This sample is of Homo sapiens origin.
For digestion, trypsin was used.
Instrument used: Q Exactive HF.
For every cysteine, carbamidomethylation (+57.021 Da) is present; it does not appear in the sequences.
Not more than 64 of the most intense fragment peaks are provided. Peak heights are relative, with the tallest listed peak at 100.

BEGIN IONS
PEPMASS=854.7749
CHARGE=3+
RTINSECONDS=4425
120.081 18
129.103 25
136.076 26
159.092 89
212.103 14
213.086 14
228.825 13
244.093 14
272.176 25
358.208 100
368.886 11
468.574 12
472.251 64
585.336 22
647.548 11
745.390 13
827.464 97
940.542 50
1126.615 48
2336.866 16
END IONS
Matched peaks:
y3 +PNK 358.208
y4 +N 472.251
y5 +L 585.336
y7 +EI 827.464
y8 +I 940.542
y9 +W 1126.615
y1-H2O 129.103
internal-NP 212.103
internal-DP 213.086
internal-QD 244.093
Imm-F 120.081
Imm-Y 136.076
Imm-W 159.092
Matches:
- MKGLAFIQDPDGYWIEILNPNK (confidence 90%)
Mods: none
Molecular formula: C119H180N28O33S
Theoretical neutral mass: 2561.2988 Da
Explained intensity: 85%
Bonds covered: 6 of 21
From protein: Lactoylglutathione lyase (GLO1, Q04760)
Protein positions: 158-179
Species: Homo sapiens
Residues the ladder does not order: M1-Y13, E16-I17, P20-K22